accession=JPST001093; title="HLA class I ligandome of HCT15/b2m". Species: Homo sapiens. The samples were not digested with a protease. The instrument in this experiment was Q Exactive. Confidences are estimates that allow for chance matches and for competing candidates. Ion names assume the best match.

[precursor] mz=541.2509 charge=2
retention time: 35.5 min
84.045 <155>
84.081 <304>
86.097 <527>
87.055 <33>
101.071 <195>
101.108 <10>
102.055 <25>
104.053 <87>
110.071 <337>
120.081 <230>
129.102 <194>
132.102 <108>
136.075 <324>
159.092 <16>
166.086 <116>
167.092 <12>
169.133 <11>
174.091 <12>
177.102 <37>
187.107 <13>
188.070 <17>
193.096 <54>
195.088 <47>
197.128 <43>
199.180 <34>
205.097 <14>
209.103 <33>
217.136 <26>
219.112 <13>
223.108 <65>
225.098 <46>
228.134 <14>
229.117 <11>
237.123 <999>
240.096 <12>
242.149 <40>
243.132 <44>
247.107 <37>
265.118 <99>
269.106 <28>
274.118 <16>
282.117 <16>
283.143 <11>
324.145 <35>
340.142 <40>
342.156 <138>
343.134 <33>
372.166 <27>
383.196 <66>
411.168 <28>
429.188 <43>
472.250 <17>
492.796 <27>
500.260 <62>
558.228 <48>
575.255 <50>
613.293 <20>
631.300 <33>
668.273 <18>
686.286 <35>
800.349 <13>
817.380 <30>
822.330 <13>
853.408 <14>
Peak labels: {"y1 +I": 132.102, "y5": 613.293, "y7 +FG": 817.380, "b2 +TY": 265.118, "y2-H2O": 242.149, "y2-NH3": 243.132, "y7-NH3": 800.349, "b2-H2O": 247.107, "a2": 237.123, "int GH-CO": 167.092, "int FG-CO": 177.102, "int GH": 195.088, "int FG": 205.097, "int HS": 225.098, "int GHS": 282.117, "int FGH": 342.156, "int FGHS": 429.188, "imm. E-H2O": 84.045, "imm. L/I": 86.097, "imm. Q": 101.071, "imm. E": 102.055, "imm. H": 110.071, "imm. F": 120.081, "imm. Y": 136.075}
ID: TYFGHSEQI, 98%
Monoisotopic mass: 1080.4876 Da
Precursor error: -0.3 ppm
Matched intensity: 67%
Backbone bonds with an ion: 3 of 8
Protein: Transmembrane protein 106B (TMEM106B, Q9NUM4)
Location: 235-243
Organism: Homo sapiens
Measured neutral mass: 1080.487 Da
Stretches of unproven order: T1-Y2, F3-G4, H5-Q8